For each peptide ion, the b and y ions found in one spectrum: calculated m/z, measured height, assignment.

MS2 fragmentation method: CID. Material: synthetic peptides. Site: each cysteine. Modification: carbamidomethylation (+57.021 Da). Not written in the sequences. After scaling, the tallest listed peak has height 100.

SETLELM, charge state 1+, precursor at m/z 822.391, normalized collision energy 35
{318.1296, 3} b(3)
{392.1850, 3} y(3)
{431.2137, 6} b(4)
{505.2690, 3} y(4)
{560.2562, 41} b(5)
{606.3167, 7} y(5)
{673.3403, 100} b(6)

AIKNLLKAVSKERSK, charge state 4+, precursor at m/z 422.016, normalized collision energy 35
{157.1153, 12} b(3)^2
{185.1284, 4} b(2)
{260.1479, 1} y(4)^2
{313.2234, 6} b(3)
{344.8769, 2} y(9)^3
{367.7114, 3} y(6)^2
{382.5715, 2} y(10)^3
{390.2459, 10} y(3)
{391.2683, 2} b(7)^2
{426.7869, 1} b(8)^2
{427.2664, 1} b(4)
{452.7642, 26} y(8)^2
{458.2805, 13} y(12)^3
{476.3211, 1} b(9)^2
{484.6401, 3} b(13)^3
{500.9789, 100} y(13)^3
{513.6508, 3} b(14)^3
{516.8116, 26} y(9)^2
{519.8372, 83} b(10)^2
{538.6735, 13} y(14)^3
{540.3504, 7} b(5)
{573.3537, 4} y(10)^2
{583.8846, 1} b(11)^2
{629.8957, 2} y(11)^2
{653.4344, 4} b(6)
{686.9172, 24} y(12)^2
{734.4155, 2} y(6)
{904.5211, 1} y(8)

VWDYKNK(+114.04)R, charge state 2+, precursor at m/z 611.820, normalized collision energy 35
{175.1190, 2} y(1)
{286.1550, 23} b(2)
{330.2010, 5} y(4)^2
{401.1819, 45} b(3)
{403.6952, 6} b(6)^2
{411.7327, 59} y(5)^2
{417.2568, 11} y(2)
{469.2462, 68} y(6)^2
{524.7642, 6} b(7)^2
{531.2997, 68} y(3)
{562.2858, 100} y(7)^2
{564.2453, 8} b(4)
{659.3947, 39} y(4)
{692.3402, 2} b(5)
{806.3832, 4} b(6)
{822.4581, 63} y(5)
{937.4850, 82} y(6)
{1048.5210, 3} b(7)
{1123.5643, 3} y(7)

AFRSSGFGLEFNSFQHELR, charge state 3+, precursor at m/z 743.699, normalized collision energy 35
{231.6266, 4} b(4)^2
{277.6559, 14} y(4)^2
{288.2030, 42} y(2)
{303.6534, 2} b(6)^2
{341.6852, 4} y(5)^2
{375.2139, 8} b(3)
{405.6983, 4} b(8)^2
{415.2194, 16} y(6)^2
{417.2456, 31} y(3)
{458.7354, 24} y(7)^2
{462.2459, 10} b(4)
{515.7569, 25} y(8)^2
{526.7616, 9} b(10)^2
{549.2780, 4} b(5)
{554.3045, 69} y(4)
{589.2911, 43} y(9)^2
{600.2958, 23} b(11)^2
{606.2994, 7} b(6)
{653.8124, 30} y(10)^2
{657.3173, 23} b(12)^2
{682.3631, 55} y(5)
{700.8333, 38} b(13)^2
{710.3544, 23} y(11)^2
{738.8651, 1} y(12)^2
{753.3679, 27} b(7)
{774.3675, 9} b(14)^2
{810.3893, 38} b(8)
{812.3994, 15} y(13)^2
{829.4315, 41} y(6)
{838.3968, 9} b(15)^2
{840.9101, 18} y(14)^2
{884.4261, 16} y(15)^2
{906.9263, 23} b(16)^2
{916.4636, 52} y(7)
{923.4734, 66} b(9)
{927.9421, 13} y(16)^2
{971.4476, 100} b(17)^2
{1005.9927, 50} y(17)^2
{1027.9896, 48} b(18)^2
{1030.5065, 62} y(8)
{1052.5160, 92} b(10)
{1177.5748, 32} y(9)
{1199.5844, 14} b(11)
{1306.6174, 12} y(10)
{1313.6273, 13} b(12)
{1400.6593, 6} b(13)
{1547.7278, 5} b(14)
{1675.7864, 6} b(15)

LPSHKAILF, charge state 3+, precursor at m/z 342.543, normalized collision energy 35
{166.0863, 26} y(1)
{211.1441, 5} b(2)
{279.1703, 2} y(2)
{296.1969, 2} y(5)^2
{298.1761, 2} b(3)
{374.2292, 11} b(7)^2
{408.2423, 7} y(7)^2
{430.7713, 63} b(8)^2
{456.7687, 100} y(8)^2
{747.4512, 2} b(7)

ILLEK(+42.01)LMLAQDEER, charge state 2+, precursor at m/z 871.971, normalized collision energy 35
{304.1616, 5} y(2)
{340.2595, 1} b(3)
{433.2041, 7} y(3)
{469.3021, 3} b(4)
{548.2311, 26} y(4)
{637.8241, 2} y(10)^2
{639.4076, 19} b(5)
{676.2897, 53} y(5)
{702.3454, 4} y(11)^2
{747.3268, 100} y(6)
{752.4916, 31} b(6)
{758.8875, 15} y(12)^2
{815.4294, 1} y(13)^2
{860.4108, 51} y(7)
{883.5322, 28} b(7)
{991.4513, 55} y(8)
{996.6162, 55} b(8)
{1067.6533, 40} b(9)
{1104.5354, 30} y(9)
{1195.7119, 14} b(10)
{1274.6409, 11} y(10)
{1310.7389, 4} b(11)
{1403.6835, 7} y(11)
{1439.7814, 4} b(12)
{1516.7676, 3} y(12)
{1568.8240, 4} b(13)

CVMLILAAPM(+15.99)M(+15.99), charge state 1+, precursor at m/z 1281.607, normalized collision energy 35
{391.1468, 2} b(3)
{410.1414, 27} y(3)
{481.1785, 15} y(4)
{504.2309, 2} b(4)
{552.2156, 6} y(5)
{617.3149, 4} b(5)
{665.2997, 8} y(6)
{730.3990, 5} b(6)
{778.3838, 1} y(7)
{801.4362, 18} b(7)
{872.4733, 100} b(8)
{969.5260, 2} b(9)
{1116.5614, 5} b(10)

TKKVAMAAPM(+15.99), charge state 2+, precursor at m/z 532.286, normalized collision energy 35
{166.0532, 4} y(1)
{230.1499, 2} b(2)
{263.1060, 81} y(2)
{334.1431, 19} y(3)
{358.2449, 4} b(3)
{401.2362, 1} b(8)^2
{405.1802, 5} y(4)
{417.7142, 2} y(8)^2
{449.7626, 7} b(9)^2
{457.3133, 12} b(4)
{481.7617, 2} y(9)^2
{607.2578, 7} y(6)
{659.3909, 17} b(6)
{706.3262, 4} y(7)
{730.4280, 27} b(7)
{801.4651, 100} b(8)
{834.4212, 14} y(8)